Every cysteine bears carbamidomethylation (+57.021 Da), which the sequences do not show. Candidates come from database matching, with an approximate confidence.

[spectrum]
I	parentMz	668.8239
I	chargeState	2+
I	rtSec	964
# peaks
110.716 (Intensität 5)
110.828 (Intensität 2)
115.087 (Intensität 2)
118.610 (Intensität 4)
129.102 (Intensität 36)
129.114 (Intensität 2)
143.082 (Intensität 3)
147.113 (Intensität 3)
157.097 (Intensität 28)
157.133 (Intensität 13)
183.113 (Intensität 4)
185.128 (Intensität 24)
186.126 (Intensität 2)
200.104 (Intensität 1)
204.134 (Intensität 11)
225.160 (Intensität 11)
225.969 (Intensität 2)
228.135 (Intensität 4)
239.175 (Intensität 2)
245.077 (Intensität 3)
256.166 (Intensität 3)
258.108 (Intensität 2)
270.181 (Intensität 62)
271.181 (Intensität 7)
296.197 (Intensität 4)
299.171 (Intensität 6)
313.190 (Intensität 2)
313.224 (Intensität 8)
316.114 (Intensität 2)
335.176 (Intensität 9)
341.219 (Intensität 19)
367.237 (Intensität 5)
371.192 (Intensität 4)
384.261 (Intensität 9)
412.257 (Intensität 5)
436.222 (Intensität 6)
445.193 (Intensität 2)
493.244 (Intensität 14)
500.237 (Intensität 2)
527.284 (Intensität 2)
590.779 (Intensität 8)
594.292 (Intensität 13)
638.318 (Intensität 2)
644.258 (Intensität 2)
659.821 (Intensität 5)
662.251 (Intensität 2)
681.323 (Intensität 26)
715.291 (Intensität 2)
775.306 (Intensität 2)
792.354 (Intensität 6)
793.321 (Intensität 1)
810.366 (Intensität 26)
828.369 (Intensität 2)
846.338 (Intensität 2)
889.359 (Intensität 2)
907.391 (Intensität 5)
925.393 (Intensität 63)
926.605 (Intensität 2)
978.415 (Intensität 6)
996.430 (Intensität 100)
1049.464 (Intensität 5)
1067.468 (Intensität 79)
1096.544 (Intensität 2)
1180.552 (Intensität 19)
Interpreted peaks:
* 147.113 = y1
* 204.134 = y2
* 335.176 = y3
* 436.222 = y4
* 493.244 = y5
* 594.292 = y6
* 681.323 = y7
* 810.366 = y8
* 925.393 = y9
* 996.430 = y10
* 1067.468 = y11
* 1180.552 = y12
* 590.779 = y12 2+
* 157.097 = b2
* 270.181 = b3
* 341.219 = b4
* 412.257 = b5
* 527.284 = b6
* 186.126 = y2-H2O
* 792.354 = y8-H2O
* 907.391 = y9-H2O
* 978.415 = y10-H2O
* 1049.464 = y11-H2O
* 638.318 = b7-H2O
* 129.102 = a2
* 313.224 = a4
* 384.261 = a5
* 659.821 = prec-H2O 2+
* 115.087 = internal AA-CO
* 143.082 = internal AA
* 157.133 = internal LA-CO
* 185.128 = internal LA
* 245.077 = internal DE
* 256.166 = internal LAA
* 258.108 = internal AAD
* 316.114 = internal ADE
* 371.192 = internal LAAD
Match: GVLAADESTGTMGK - 99%
Modified residues: none
Formula: C54H93N15O22S
Calculated mass: 1335.6340 Da
Error: -0.6 ppm
Share of listed intensity explained: 89%
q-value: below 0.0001
Observed mass: 1335.633 Da

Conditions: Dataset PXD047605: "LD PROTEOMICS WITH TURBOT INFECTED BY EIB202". The sample was obtained from Scophthalmus maximus. The digestion used trypsin. Setup: Q Exactive HF, HCD.